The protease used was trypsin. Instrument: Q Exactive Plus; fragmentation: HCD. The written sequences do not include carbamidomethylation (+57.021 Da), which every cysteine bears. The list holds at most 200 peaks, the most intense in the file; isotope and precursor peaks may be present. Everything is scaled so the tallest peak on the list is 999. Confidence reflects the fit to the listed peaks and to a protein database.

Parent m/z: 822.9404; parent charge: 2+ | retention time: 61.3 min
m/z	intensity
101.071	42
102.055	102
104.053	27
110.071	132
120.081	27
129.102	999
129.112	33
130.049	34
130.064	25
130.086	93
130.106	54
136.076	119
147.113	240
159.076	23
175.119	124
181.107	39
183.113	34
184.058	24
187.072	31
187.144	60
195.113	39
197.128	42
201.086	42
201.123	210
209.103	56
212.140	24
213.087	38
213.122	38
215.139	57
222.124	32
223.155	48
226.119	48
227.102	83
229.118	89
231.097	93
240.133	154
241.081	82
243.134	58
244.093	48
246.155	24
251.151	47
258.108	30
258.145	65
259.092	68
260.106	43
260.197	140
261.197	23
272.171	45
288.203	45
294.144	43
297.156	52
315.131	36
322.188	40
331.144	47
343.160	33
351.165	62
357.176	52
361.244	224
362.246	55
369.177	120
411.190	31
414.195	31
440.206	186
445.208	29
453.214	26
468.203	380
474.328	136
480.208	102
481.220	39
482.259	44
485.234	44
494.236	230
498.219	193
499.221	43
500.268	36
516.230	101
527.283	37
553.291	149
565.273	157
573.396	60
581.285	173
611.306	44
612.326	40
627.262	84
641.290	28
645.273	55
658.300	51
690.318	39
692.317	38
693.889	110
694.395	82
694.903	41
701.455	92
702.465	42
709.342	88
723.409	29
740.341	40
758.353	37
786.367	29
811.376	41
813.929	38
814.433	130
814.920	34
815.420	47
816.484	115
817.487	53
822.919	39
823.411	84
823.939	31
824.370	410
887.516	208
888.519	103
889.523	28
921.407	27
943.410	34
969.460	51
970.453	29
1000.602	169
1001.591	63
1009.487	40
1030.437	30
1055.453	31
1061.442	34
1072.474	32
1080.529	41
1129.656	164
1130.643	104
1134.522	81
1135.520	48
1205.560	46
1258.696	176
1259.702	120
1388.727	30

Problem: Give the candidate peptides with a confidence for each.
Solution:
1) EEKEELADQVLTLK (confident)

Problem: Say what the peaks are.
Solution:
y1	147.113
y2	260.197
y3	361.244
y4	474.328
y5	573.396
y6	701.455
y7	816.484
y8	887.516
y9	1000.602
y10	1129.656
y11	1258.696
y12^2	693.889
b2	259.092
b4	516.230
b5	645.273
b6	758.353
b9	1072.474
y1-18	129.102
y1-17	130.086
b2-18	241.081
b3-18	369.177
b4-18	498.219
b5-18	627.262
b6-18	740.341
b7-18	811.376
b9-17	1055.453
a1	102.055
a2	231.097
prec-18^2	813.929
int. ADQ	315.131
int. DQV	343.160
int. ADQV	414.195
int. KEEL	500.268
immonium Q	101.071
y3 13C	362.246
b4-18 13C	499.221
y12^2 13C	694.395
y12^2 13C2	694.903
y7 13C	817.487
y8 13C	888.519
y8 13C2	889.523
y11 13C	1259.702

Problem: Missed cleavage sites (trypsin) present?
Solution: 1 missed, following K3.

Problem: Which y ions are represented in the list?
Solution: y1, y2, y3, y4, y5, y6, y7, y8, y9, y10, y11 and y12.

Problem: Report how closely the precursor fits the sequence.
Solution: The theoretical value, m/z 822.9382, yields a relative error of +2.7 ppm.